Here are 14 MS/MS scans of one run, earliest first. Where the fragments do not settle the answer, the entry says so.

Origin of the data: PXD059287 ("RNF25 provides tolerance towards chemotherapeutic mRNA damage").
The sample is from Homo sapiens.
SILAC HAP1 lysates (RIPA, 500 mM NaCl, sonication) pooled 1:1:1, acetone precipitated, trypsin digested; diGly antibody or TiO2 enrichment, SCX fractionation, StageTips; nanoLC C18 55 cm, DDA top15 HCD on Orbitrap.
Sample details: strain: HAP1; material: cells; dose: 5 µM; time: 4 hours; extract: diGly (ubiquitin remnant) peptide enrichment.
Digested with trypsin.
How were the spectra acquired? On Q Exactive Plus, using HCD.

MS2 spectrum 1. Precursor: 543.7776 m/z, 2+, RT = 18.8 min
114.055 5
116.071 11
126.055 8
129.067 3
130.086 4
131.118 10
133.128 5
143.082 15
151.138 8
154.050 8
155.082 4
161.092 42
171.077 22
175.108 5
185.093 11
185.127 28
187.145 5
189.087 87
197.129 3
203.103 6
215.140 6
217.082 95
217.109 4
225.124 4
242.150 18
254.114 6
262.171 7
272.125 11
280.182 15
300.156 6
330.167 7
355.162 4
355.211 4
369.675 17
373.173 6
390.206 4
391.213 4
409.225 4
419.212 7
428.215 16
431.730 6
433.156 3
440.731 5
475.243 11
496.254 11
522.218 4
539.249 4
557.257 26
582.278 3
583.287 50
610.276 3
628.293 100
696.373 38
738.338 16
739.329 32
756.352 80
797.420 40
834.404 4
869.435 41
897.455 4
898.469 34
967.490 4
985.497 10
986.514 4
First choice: TSTTLSSEEK[Label:2H(4)]
Confidence in the match: 99%
Formula: C43H71[2H]4N11O21
Precursor error: +1.5 ppm
Explained intensity: 38%
Bond coverage: 9 of 9
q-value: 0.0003
Species: Homo sapiens
Precursor neutral mass: 1085.541 Da
Fragment ions: 151.138 = y1, 280.182 = y2, 409.225 = y3, 496.254 = y4, 583.287 = y5, 696.373 = y6, 797.420 = y7, 898.469 = y8, 985.497 = y9, 189.087 = b2, 133.128 = y1-H2O, 262.171 = y2-H2O, 391.213 = y3-H2O, 390.206 = y7-H2O++, 440.731 = y8-H2O++, 967.490 = y9-H2O, 171.077 = b2-H2O, 272.125 = b3-H2O, 373.173 = b4-H2O, 161.092 = a2, 433.156 = int SSEE

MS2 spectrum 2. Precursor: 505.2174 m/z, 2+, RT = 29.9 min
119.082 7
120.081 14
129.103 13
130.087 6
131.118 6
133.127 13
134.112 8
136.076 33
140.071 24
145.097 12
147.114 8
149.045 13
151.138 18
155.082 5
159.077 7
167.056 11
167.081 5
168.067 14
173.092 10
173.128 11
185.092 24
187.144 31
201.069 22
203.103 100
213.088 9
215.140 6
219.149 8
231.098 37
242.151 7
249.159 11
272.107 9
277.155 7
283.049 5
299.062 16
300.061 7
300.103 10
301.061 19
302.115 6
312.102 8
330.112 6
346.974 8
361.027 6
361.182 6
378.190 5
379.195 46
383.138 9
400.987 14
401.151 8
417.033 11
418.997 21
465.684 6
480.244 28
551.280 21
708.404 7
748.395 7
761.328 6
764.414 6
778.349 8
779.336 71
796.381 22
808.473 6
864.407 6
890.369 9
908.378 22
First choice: TEC[+125.0477]ATC[+125.0477]K[+4.0251]
Confidence in the match: 90%
Species: Homo sapiens
Precursor neutral mass: 1008.420 Da
Fragment ions: 151.138 = y1, 379.195 = y2, 480.244 = y3, 551.280 = y4, 779.336 = y5, 908.378 = y6, 231.098 = b2, 133.127 = y1-H2O, 134.112 = y1-NH3, 361.182 = y2-H2O, 761.328 = y5-H2O, 890.369 = y6-H2O, 213.088 = b2-H2O, 203.103 = a2, 383.138 = int C[+125.0477]AT-H2O, 401.151 = int C[+125.0477]AT

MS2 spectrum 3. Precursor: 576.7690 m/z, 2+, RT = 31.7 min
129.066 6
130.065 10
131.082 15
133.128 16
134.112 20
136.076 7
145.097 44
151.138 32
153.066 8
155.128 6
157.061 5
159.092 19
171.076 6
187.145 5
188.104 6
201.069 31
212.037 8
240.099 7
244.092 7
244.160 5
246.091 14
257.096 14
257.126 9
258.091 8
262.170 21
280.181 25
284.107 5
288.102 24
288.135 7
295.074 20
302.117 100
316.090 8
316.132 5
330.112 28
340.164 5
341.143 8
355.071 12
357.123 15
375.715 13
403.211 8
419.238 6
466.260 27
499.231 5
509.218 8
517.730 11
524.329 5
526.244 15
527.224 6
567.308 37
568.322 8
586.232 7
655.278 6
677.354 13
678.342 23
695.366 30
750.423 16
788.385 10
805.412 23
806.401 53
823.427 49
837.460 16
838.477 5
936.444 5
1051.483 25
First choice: TC[+125.0477]QQTWEK[+4.0251]
Confidence in the match: 90%
Species: Homo sapiens
Precursor neutral mass: 1151.523 Da
Fragment ions: 151.138 = y1, 280.181 = y2, 466.260 = y3, 567.308 = y4, 695.366 = y5, 823.427 = y6, 1051.483 = y7, 526.244 = y7++, 330.112 = b2, 586.232 = b4, 133.128 = y1-H2O, 134.112 = y1-NH3, 262.170 = y2-H2O, 677.354 = y5-H2O, 678.342 = y5-NH3, 805.412 = y6-H2O, 806.401 = y6-NH3, 403.211 = y6-H2O++, 517.730 = y7-NH3++, 302.117 = a2, 257.126 = int QQ, 288.135 = int TW, 316.132 = int WE, 357.123 = int C[+125.0477]Q, 159.092 = immonium W

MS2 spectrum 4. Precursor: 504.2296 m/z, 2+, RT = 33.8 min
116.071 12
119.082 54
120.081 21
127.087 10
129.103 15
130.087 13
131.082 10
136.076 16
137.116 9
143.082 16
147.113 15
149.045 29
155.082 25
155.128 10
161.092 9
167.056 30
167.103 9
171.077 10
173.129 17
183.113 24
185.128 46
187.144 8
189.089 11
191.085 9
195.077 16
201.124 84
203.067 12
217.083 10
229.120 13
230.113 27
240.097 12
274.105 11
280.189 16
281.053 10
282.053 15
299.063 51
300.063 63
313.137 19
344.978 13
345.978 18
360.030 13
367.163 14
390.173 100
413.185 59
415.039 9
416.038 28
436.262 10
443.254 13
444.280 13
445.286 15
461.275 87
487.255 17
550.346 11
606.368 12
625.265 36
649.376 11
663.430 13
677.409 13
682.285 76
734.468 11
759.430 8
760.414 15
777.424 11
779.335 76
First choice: EVPGPDC[+125.0477]R[+10.0083]
Confidence in the match: 70%
Precursor neutral mass: 1006.445 Da
Fragment ions: 185.128 = y1, 413.185 = y2, 625.265 = y4, 313.137 = y4++, 682.285 = y5, 779.335 = y6, 390.173 = y6++, 229.120 = b2, 201.124 = a2, 367.163 = int PGPD

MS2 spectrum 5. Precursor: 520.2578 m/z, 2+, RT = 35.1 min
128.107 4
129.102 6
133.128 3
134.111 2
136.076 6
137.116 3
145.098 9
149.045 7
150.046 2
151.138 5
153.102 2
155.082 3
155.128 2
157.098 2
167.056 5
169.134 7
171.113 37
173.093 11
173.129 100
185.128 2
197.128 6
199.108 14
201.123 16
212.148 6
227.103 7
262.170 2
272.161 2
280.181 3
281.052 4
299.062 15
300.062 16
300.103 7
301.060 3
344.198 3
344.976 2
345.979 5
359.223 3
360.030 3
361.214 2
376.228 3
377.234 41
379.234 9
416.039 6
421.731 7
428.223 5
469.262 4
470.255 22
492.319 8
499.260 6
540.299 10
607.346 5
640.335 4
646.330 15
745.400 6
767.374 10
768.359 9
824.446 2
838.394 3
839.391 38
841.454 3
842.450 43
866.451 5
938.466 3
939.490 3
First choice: TVAC[+125.0477]YPEK[+4.0251]
Confidence in the match: 90%
Species: Homo sapiens
Precursor neutral mass: 1038.501 Da
Fragment ions: 151.138 = y1, 280.181 = y2, 377.234 = y3, 540.299 = y4, 768.359 = y5, 839.391 = y6, 938.466 = y7, 201.123 = b2, 272.161 = b3, 133.128 = y1-H2O, 134.111 = y1-NH3, 262.170 = y2-H2O, 359.223 = y3-H2O, 173.129 = a2, 136.076 = immonium Y

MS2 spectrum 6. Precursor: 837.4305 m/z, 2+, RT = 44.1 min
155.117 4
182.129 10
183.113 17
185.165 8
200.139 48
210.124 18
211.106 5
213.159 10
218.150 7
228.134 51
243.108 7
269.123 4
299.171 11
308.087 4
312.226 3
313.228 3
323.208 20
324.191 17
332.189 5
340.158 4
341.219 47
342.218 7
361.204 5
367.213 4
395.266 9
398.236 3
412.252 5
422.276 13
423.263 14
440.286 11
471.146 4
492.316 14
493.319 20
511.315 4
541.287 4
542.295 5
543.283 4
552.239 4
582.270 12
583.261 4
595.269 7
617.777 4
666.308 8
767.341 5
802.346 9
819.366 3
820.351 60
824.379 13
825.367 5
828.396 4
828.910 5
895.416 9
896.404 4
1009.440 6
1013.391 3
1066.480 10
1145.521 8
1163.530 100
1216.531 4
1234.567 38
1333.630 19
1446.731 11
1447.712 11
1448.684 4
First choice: QVLVAPGNAGTAC[+125.0477]SEK[+4.0251]
Confidence in the match: 90%
Species: Homo sapiens
Precursor neutral mass: 1672.846 Da
Fragment ions: 367.213 = y3, 595.269 = y4, 666.308 = y5, 767.341 = y6, 824.379 = y7, 895.416 = y8, 1009.440 = y9, 1066.480 = y10, 1163.530 = y11, 582.270 = y11++, 1234.567 = y12, 617.777 = y12++, 1333.630 = y13, 1446.731 = y14, 228.134 = b2, 341.219 = b3, 440.286 = b4, 1145.521 = y11-H2O, 210.124 = b2-H2O, 211.106 = b2-NH3, 323.208 = b3-H2O, 324.191 = b3-NH3, 422.276 = b4-H2O, 423.263 = b4-NH3, 493.319 = b5-H2O, 200.139 = a2, 313.228 = a3, 828.910 = precursor-NH3++, 185.165 = int VL-CO, 213.159 = int VL, 243.108 = int GNA, 269.123 = int PGN, 312.226 = int VLV

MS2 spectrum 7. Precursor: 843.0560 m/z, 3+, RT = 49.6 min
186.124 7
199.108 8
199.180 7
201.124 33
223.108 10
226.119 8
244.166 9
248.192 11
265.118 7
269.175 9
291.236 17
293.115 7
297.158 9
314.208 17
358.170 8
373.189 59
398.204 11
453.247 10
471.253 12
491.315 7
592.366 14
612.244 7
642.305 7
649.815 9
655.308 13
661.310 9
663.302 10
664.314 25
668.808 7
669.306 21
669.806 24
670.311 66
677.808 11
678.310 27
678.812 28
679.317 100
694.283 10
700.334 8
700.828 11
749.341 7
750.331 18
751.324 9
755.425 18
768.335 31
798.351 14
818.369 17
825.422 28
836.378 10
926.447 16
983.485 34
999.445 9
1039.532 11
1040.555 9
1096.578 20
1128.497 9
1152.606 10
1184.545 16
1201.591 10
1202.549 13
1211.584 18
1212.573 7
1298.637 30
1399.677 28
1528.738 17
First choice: TPQASTYSYETSDLC[+125.0477]YTAEK[+8.0142]K[+8.0142]
Confidence in the match: 90%
Species: Homo sapiens
Precursor neutral mass: 2526.146 Da
Fragment ions: 291.236 = y2, 491.315 = y4, 592.366 = y5, 755.425 = y6, 983.485 = y7, 1096.578 = y8, 1211.584 = y9, 1298.637 = y10, 649.815 = y10++, 1399.677 = y11, 700.334 = y11++, 1528.738 = y12, 199.108 = b2, 398.204 = b4, 749.341 = b7, 836.378 = b8, 999.445 = b9, 1128.497 = b10, 818.369 = b8-H2O, 297.158 = int PQA

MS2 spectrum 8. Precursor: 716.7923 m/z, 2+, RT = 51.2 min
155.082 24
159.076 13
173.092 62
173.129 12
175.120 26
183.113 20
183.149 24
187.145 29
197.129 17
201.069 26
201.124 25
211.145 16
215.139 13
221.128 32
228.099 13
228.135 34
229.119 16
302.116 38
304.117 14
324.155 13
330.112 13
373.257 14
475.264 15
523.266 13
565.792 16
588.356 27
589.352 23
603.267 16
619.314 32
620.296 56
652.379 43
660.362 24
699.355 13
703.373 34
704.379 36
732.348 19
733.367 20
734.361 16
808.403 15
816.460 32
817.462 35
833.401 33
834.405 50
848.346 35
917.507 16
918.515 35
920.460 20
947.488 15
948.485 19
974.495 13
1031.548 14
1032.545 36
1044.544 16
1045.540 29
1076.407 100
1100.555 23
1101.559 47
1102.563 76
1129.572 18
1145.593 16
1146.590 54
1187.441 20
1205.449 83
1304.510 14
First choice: GAVEC[+125.0477]C[+125.0477]PNC[+125.0477]R[+6.0201]
Confidence in the match: 90%
Species: Homo sapiens
Precursor neutral mass: 1431.570 Da
Fragment ions: 620.296 = y4, 848.346 = y5, 1076.407 = y6, 1205.449 = y7, 1304.510 = y8, 228.135 = b3, 603.267 = y4-NH3, 1187.441 = y7-H2O

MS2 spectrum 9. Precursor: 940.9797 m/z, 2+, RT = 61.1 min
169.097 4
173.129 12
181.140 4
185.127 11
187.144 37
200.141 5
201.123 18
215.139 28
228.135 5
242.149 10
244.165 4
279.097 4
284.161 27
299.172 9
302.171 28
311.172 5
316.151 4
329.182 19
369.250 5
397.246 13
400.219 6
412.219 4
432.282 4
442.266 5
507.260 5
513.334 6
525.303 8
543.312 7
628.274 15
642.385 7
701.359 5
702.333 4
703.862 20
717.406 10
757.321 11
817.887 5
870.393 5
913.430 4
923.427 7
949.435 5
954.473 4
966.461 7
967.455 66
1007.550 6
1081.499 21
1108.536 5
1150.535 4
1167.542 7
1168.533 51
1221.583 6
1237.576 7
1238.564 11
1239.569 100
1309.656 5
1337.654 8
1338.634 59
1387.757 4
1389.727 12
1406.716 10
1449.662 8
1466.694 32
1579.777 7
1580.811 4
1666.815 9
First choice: TLSLQVASNPIEC[+125.0477]SQR[+10.0083]
Confidence in the match: 90%
Species: Homo sapiens
Precursor neutral mass: 1879.945 Da
Fragment ions: 185.127 = y1, 400.219 = y3, 628.274 = y4, 757.321 = y5, 870.393 = y6, 967.455 = y7, 1081.499 = y8, 1168.533 = y9, 1239.569 = y10, 1338.634 = y11, 1466.694 = y12, 1579.777 = y13, 1666.815 = y14, 215.139 = b2, 302.171 = b3, 543.312 = b5, 642.385 = b6, 949.435 = y7-H2O, 1449.662 = y12-NH3, 284.161 = b3-H2O, 397.246 = b4-H2O, 525.303 = b5-H2O, 187.144 = a2, 173.129 = int LS-CO, 200.141 = int QV-CO, 201.123 = int LS, 228.135 = int QV, 242.149 = int LQ, 299.172 = int QVA, 311.172 = int SLQ-H2O, 329.182 = int SLQ, 412.219 = int SNPI, 442.266 = int LSLQ

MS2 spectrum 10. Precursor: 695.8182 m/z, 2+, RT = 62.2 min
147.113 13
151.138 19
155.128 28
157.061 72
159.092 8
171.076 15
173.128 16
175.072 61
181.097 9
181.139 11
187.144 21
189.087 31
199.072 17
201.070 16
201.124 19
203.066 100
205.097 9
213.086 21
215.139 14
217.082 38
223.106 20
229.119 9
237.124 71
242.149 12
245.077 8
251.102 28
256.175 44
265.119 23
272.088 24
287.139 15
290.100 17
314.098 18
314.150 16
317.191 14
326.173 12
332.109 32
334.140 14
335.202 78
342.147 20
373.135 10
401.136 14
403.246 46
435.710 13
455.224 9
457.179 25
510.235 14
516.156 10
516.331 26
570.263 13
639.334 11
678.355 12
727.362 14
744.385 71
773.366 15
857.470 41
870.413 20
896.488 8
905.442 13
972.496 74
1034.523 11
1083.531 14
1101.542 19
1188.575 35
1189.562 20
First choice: SDSEDIC[+125.0477]LFTK[+8.0142]
Confidence in the match: 90%
Species: Homo sapiens
Precursor neutral mass: 1389.622 Da
Fragment ions: 155.128 = y1, 256.175 = y2, 403.246 = y3, 516.331 = y4, 744.385 = y5, 857.470 = y6, 972.496 = y7, 1101.542 = y8, 1188.575 = y9, 203.066 = b2, 290.100 = b3, 727.362 = y5-NH3, 1083.531 = y8-H2O, 272.088 = b3-H2O, 401.136 = b4-H2O, 516.156 = b5-H2O, 175.072 = a2, 189.087 = int SE-CO, 199.072 = int SE-H2O, 201.124 = int DI-CO, 217.082 = int SE, 229.119 = int DI, 245.077 = int ED, 314.098 = int DSE-H2O, 332.109 = int DSE, 342.147 = int IC[+125.0477], 457.179 = int DIC[+125.0477], 570.263 = int DIC[+125.0477]L

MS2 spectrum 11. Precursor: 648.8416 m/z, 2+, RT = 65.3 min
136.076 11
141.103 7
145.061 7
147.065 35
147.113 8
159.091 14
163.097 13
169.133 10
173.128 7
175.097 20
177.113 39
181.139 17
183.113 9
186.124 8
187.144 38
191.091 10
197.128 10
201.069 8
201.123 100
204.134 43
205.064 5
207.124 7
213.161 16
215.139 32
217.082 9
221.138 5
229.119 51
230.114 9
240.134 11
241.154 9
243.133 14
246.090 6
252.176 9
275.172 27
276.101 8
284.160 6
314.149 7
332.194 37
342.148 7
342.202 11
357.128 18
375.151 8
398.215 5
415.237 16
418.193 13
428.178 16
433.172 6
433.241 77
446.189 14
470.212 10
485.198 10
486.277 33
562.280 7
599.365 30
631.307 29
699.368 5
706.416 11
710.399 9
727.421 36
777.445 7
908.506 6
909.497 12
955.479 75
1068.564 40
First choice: DIIC[+125.0477]QIAYAR[+6.0201]
Confidence in the match: 90%
Species: Homo sapiens
Precursor neutral mass: 1295.669 Da
Fragment ions: 181.139 = y1, 252.176 = y2, 415.237 = y3, 486.277 = y4, 599.365 = y5, 727.421 = y6, 955.479 = y7, 1068.564 = y8, 229.119 = b2, 342.202 = b3, 398.215 = y3-NH3, 710.399 = y6-NH3, 201.123 = a2, 136.076 = immonium Y

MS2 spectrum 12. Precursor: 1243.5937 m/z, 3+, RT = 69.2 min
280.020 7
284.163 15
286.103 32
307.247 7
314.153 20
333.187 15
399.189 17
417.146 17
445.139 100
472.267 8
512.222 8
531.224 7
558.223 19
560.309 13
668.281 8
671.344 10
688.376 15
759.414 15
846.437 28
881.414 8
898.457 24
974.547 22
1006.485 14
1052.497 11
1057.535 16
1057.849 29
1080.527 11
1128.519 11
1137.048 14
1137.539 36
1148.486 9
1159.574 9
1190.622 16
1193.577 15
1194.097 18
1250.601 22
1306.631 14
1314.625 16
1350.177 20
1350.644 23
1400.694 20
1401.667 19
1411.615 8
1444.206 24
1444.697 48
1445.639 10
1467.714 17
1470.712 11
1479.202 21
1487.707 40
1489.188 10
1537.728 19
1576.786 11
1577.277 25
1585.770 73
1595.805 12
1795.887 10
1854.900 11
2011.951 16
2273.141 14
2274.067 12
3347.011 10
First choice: TDC[+125.0477]LPVSSTAQNINFSESIQNYTDKSAQNLASR isolated at M+1
Confidence in the match: 90%
Species: Homo sapiens
Precursor neutral mass: 3727.759 Da (M+1 peak)
Fragment ions: 333.187 = y3, 560.309 = y5, 688.376 = y6, 759.414 = y7, 846.437 = y8, 974.547 = y9, 1190.622 = y11, 1467.714 = y13, 1595.805 = y14, 1795.887 = y16, 898.457 = y16++, 2011.951 = y18, 1006.485 = y18++, 1137.048 = y20++, 1193.577 = y21++, 1250.601 = y22++, 1314.625 = y23++, 1350.177 = y24++, 1400.694 = y25++, 1444.206 = y26++, 1487.707 = y27++, 1585.770 = y29++, 445.139 = b3, 558.223 = b4, 671.344 = y6-NH3, 1128.519 = y20-NH3++, 1479.202 = y27-NH3++, 1576.786 = y29-H2O++, 1577.277 = y29-NH3++, 417.146 = a3, 284.163 = int PVS, 1444.697 = y26++ 13C

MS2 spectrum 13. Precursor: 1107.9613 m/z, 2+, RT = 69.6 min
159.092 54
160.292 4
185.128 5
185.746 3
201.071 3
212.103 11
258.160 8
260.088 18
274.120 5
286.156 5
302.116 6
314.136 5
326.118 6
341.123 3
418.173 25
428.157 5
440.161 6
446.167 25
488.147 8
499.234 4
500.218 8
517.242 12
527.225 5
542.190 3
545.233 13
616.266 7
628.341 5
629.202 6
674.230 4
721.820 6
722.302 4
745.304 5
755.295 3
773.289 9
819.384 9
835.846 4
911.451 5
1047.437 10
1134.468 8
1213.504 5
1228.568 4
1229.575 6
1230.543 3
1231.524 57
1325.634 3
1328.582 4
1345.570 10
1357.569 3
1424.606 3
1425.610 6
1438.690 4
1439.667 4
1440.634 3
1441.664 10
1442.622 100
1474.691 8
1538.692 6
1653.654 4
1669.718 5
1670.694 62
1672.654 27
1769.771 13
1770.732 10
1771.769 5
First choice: SGDWVC[+125.0477]PNPSC[+125.0477]GNMNFAR[+10.0083]
Confidence in the match: 90%
Species: Homo sapiens
Precursor neutral mass: 2213.908 Da
Fragment ions: 185.128 = y1, 819.384 = y7, 1047.437 = y8, 1134.468 = y9, 1231.524 = y10, 616.266 = y10++, 1345.570 = y11, 1442.622 = y12, 721.820 = y12++, 1670.694 = y13, 835.846 = y13++, 1769.771 = y14, 260.088 = b3, 446.167 = b4, 545.233 = b5, 773.289 = b6, 1213.504 = y10-H2O, 1424.606 = y12-H2O, 1425.610 = y12-NH3, 1653.654 = y13-NH3, 428.157 = b4-H2O, 527.225 = b5-H2O, 755.295 = b6-H2O, 418.173 = a4, 517.242 = a5, 745.304 = a6, 212.103 = int PN, 258.160 = int WV-CO, 274.120 = int DW-CO, 286.156 = int WV, 302.116 = int DW, 326.118 = int C[+125.0477]P, 440.161 = int C[+125.0477]PN, 159.092 = immonium W

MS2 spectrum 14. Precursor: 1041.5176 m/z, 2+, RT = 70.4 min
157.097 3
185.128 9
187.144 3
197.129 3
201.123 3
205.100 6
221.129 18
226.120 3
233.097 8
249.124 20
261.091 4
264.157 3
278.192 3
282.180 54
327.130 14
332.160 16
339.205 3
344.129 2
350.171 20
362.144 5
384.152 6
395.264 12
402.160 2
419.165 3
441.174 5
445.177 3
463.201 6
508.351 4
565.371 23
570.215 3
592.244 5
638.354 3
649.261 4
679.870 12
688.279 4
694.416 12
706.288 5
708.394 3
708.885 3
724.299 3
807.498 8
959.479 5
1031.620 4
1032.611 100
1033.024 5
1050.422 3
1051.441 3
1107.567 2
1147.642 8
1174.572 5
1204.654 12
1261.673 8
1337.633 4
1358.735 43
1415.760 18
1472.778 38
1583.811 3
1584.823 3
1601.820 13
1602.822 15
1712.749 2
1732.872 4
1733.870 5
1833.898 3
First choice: TFTMEGGPGGDPQLEGLIPR[Label:13C(6)15N(4)]
Confidence in the match: 99%
Formula: C84[13C]6H142N20[15N]4O30S
Precursor error: +3.8 ppm
Explained intensity: 86%
Bond coverage: 17 of 19
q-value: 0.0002
Species: Homo sapiens
Precursor neutral mass: 2081.021 Da
Fragment ions: 185.128 = y1, 282.180 = y2, 395.264 = y3, 508.351 = y4, 565.371 = y5, 694.416 = y6, 807.498 = y7, 1032.611 = y9, 1147.642 = y10, 1204.654 = y11, 1261.673 = y12, 1358.735 = y13, 679.870 = y13++, 1415.760 = y14, 1472.778 = y15, 1601.820 = y16, 1732.872 = y17, 1833.898 = y18, 249.124 = b2, 350.171 = b3, 724.299 = b7, 1050.422 = b11, 1583.811 = y16-H2O, 332.160 = b3-H2O, 463.201 = b4-H2O, 592.244 = b5-H2O, 649.261 = b6-H2O, 706.288 = b7-H2O, 221.129 = a2, 205.100 = int TM-CO, 226.120 = int PQ, 233.097 = int TM, 261.091 = int ME, 327.130 = int PGGD, 339.205 = int PQL, 638.354 = int PQLEGL, 1584.823 = y16-H2O 13C, 1602.822 = y16 13C, 1733.870 = y17 13C